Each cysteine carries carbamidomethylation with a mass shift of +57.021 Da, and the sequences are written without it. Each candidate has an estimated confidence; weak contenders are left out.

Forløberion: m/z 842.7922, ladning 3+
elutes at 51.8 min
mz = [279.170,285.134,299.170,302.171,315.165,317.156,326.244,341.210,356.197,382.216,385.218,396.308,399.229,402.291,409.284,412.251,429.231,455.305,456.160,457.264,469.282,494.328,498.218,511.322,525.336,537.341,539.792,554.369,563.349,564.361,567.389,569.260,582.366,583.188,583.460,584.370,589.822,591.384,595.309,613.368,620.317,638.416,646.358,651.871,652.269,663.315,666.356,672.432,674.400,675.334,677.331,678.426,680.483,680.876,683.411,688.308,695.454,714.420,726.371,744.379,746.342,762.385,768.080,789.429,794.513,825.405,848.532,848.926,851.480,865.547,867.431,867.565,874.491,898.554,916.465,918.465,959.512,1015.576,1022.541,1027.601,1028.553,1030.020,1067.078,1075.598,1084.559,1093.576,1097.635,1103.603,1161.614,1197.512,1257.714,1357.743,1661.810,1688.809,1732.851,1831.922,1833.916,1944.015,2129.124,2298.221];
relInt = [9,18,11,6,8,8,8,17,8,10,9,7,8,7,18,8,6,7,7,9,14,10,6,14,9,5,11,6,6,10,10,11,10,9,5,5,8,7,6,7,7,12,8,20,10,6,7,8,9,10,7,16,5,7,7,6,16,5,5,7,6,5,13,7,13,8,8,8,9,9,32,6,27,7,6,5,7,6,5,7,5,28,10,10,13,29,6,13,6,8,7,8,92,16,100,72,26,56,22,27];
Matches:
1. NIIGALLVAPADVDSPEHTPDIIR - 0.90
Modifications: none
Calculated mass: 2525.3490 Da
Error: +2.3 ppm
Intensity explained: 37%
Bond coverage: 10 of 23
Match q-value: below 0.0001
From protein: Alpha/beta hydrolase (SAMN05444388_10664, A0A1M7C8F2)
Protein positions: 84-107
Protein's organism: Flavobacterium johnsoniae
Observed mass: 2525.355 Da
Order not fixed by the main ion series: N1-I3, P10-E17, P20-R24
Fragment assignments: y16 = 1732.85, y15 = 1661.81, y17 = 1831.92, y21++ = 1093.58, y20 = 2129.12, b7 = 695.45, b7-NH3 = 678.43, b5 = 469.28, b8 = 794.51, y21-H2O++ = 1084.56, b6-H2O = 564.36, b6 = 582.37, y7 = 851.48, b9 = 865.55, b9-NH3 = 848.53, LLV internal = 326.24, y5 = 613.37, y17++ = 916.47, PADVD internal = 498.22, a6 = 554.37, y6 = 714.42

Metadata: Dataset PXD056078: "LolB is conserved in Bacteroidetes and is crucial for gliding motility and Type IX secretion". The sample analysed here came from Flavobacterium johnsoniae. Protein cleavage by trypsin. Mass spectrometer: timsTOF Pro.